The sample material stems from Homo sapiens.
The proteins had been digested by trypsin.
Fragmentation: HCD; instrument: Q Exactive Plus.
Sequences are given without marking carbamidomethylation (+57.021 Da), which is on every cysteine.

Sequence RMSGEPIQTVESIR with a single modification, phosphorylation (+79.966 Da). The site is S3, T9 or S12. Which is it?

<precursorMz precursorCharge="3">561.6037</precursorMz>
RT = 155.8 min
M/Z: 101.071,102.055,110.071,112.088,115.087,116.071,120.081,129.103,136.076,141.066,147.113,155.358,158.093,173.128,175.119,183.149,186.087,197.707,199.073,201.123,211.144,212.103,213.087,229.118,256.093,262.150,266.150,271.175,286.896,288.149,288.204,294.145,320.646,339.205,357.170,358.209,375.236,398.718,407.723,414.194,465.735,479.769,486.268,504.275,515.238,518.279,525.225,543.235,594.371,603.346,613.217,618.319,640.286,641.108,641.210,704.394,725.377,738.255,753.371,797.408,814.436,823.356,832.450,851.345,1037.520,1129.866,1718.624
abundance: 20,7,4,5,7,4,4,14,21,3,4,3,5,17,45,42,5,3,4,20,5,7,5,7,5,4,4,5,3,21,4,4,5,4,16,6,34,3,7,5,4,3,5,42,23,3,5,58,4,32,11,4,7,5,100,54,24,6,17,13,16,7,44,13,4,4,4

The residue carrying it is S3: RMS[Phospho]GEPIQTVESIR. b5 at 641.210, y6 at 704.394 and y7 at 832.450 can be explained by S3 but not by T9. b5 at 641.210, y6 at 704.394 and y7 at 832.450: consistent with S3, not with S12.

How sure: almost certain, 99%
Labelled peaks: [(175.119, "y1 +R"), (288.204, "y2 +I"), (375.236, "y3 +S"), (504.275, "y4 +E"), (603.346, "y5 +V"), (704.394, "y6 +T"), (832.450, "y7 +Q"), (288.149, "b2 +RM"), (641.210, "b5 +S[Phospho]GE"), (738.255, "b6 +P"), (851.345, "b7 +I"), (158.093, "y1-NH3"), (271.175, "y2-NH3"), (358.209, "y3-NH3"), (486.268, "y4-H2O"), (814.436, "y7-H2O"), (407.723, "y7-H2O 2+"), (357.170, "b3-H3PO4"), (414.194, "b4-H3PO4"), (543.235, "b5-H3PO4"), (640.286, "b6-H3PO4"), (320.646, "b6-H3PO4 2+"), (753.371, "b7-H3PO4"), (613.217, "a5"), (823.356, "a7"), (173.128, "internal TV-CO"), (183.149, "internal PI-CO"), (201.123, "internal TV"), (211.144, "internal PI"), (229.118, "internal VE"), (339.205, "internal PIQ"), (101.071, "imm(Q)"), (102.055, "imm(E)"), (112.088, "imm(R-NH3)")]